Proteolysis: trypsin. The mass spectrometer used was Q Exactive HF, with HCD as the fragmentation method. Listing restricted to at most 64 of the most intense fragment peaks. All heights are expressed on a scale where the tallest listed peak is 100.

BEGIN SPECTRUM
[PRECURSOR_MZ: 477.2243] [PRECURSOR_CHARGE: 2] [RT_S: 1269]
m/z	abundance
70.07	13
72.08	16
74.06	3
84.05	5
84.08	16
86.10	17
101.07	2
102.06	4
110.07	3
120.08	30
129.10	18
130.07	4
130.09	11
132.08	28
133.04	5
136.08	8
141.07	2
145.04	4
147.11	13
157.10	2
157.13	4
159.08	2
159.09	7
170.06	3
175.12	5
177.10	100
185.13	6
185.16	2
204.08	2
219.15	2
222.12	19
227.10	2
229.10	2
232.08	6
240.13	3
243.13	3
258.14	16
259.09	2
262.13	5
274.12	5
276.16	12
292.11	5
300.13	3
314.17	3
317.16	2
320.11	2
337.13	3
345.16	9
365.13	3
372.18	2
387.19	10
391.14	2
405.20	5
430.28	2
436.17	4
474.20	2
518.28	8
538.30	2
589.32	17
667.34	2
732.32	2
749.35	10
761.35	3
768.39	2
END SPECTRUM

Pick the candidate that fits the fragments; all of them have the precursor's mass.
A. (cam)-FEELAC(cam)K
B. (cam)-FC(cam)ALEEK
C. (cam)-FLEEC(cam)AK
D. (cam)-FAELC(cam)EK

Option B: (cam)-FC(cam)ALEEK. The b and y ions that match come to 2 for A, 8 for B, 2 for C and 3 for D.

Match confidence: high
Identified fragments: E-H2O immonium 84.05 | K-NH3 immonium 84.08 | L/I immonium 86.10 | E immonium 102.06 | F immonium 120.08 | y1-H2O 129.10 | y1-NH3 130.09 | C(cam) immonium 133.04 | y1 147.11 | int(AL-CO) 157.13 | a1 177.10 | int(AL) 185.13 | int(C(cam)A-CO) 204.08 | int(C(cam)A) 232.08 | int(LE) 243.13 | y2-H2O 258.14 | int(EE) 259.09 | y2 276.16 | int(ALE) 314.17 | a2 337.13 | int(C(cam)AL) 345.16 | b2 365.13 | int(LEE) 372.18 | y3-H2O 387.19 | y3 405.20 | b3 436.17 | int(C(cam)ALE) 474.20 | y4 518.28 | y5 589.32 | y6-NH3 732.32 | y6 749.35